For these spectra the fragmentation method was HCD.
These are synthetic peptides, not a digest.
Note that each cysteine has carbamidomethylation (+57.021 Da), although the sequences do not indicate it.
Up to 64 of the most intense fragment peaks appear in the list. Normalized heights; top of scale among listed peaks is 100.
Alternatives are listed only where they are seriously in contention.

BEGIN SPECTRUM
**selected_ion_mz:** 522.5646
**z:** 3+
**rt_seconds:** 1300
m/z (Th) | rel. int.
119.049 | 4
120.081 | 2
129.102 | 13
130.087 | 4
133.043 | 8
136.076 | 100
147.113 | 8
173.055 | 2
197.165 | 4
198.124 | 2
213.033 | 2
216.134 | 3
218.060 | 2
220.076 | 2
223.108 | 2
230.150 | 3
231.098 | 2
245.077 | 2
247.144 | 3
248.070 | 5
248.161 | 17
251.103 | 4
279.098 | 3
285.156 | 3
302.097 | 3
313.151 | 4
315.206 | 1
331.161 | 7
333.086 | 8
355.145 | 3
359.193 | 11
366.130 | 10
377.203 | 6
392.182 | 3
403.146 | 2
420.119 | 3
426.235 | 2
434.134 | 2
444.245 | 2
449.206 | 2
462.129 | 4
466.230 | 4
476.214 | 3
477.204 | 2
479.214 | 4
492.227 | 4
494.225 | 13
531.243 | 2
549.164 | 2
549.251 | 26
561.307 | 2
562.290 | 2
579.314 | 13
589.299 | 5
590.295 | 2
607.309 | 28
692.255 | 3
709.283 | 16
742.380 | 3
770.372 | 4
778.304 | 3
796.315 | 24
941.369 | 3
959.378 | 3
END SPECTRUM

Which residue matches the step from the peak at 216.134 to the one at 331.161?
Delta = 115.027; match: aspartate (D) (residue mass 115.027).

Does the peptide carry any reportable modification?
No, none.

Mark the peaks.
147.113 y1 +K
248.161 y2 +T
377.203 y3 +E
492.227 y4 +D
549.251 y5 +G
709.283 y6 +C
355.145 y6²⁺
796.315 y7 +S
959.378 y8 +Y
216.134 b2 +KS
331.161 b3 +D
494.225 b4 +Y
607.309 b5 +L
770.372 b6 +Y
129.102 y1-H2O
130.087 y1-NH3
230.150 y2-H2O
359.193 y3-H2O
531.243 y5-H2O
692.255 y6-NH3
778.304 y7-H2O
941.369 y8-H2O
198.124 b2-H2O
313.151 b3-H2O
476.214 b4-H2O
589.299 b5-H2O
466.230 a4
579.314 a5
742.380 a6
173.055 internal GD
218.060 internal CG
220.076 internal SC-CO
223.108 internal YS-CO
231.098 internal ET
245.077 internal DE
248.070 internal SC
251.103 internal YS
279.098 internal DY
302.097 internal GDE
333.086 internal CGD
366.130 internal SDY
392.182 internal DYL
403.146 internal GDET
420.119 internal SCGD
462.129 internal CGDE
479.214 internal SDYL
133.043 imm. C(cam)
136.076 imm. Y

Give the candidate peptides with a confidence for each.
KSDYLYSCGDETK (99%)

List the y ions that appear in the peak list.
y1, y2, y3, y4, y5, y6, y7 and y8.

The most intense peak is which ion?
For m/z 136.076, the assignment is imm. Y: the immonium ion of tyrosine.

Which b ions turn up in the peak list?
b2, b3, b4, b5 and b6.

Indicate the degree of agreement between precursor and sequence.
Calculated m/z: 522.5645; error: +0.3 ppm.